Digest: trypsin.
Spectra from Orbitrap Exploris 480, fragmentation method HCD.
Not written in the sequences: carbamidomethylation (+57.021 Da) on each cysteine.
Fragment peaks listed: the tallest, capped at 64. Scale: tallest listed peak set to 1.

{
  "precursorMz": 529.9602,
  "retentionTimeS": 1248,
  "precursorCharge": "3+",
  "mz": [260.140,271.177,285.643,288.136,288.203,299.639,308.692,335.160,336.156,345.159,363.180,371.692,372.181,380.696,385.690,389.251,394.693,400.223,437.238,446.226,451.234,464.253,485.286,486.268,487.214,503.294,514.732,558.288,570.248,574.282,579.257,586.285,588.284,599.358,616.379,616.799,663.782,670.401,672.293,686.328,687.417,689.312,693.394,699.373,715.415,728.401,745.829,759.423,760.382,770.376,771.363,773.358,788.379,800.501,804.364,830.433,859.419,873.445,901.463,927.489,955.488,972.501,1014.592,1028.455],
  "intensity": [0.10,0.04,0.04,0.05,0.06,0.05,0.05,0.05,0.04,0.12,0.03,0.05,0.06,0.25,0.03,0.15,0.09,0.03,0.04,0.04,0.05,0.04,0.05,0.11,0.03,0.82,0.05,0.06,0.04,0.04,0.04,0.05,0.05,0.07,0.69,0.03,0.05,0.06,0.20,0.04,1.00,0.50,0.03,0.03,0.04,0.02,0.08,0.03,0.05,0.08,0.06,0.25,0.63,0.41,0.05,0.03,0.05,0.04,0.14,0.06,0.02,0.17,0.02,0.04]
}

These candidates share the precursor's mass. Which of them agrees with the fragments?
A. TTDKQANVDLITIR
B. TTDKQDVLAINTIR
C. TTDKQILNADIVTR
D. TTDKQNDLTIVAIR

B

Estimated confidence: 99%
Fragment annotation:
* 271.177 = y2-NH3
* 288.203 = y2
* 308.692 = y5++
* 336.156 = b6-H2O++
* 345.159 = b6++
* 385.690 = b7-H2O++
* 389.251 = y3
* 394.693 = b7++
* 400.223 = internal-AINT
* 446.226 = b4
* 451.234 = b8++
* 485.286 = y4-H2O
* 486.268 = y4-NH3
* 487.214 = internal-DKQD
* 503.294 = y4
* 574.282 = b5
* 599.358 = y5-NH3
* 616.379 = y5
* 687.417 = y6
* 689.312 = b6
* 693.394 = y12++
* 760.382 = a7
* 770.376 = b7-H2O
* 788.379 = b7
* 800.501 = y7
* 901.463 = b8
* 972.501 = b9
* 1014.592 = y9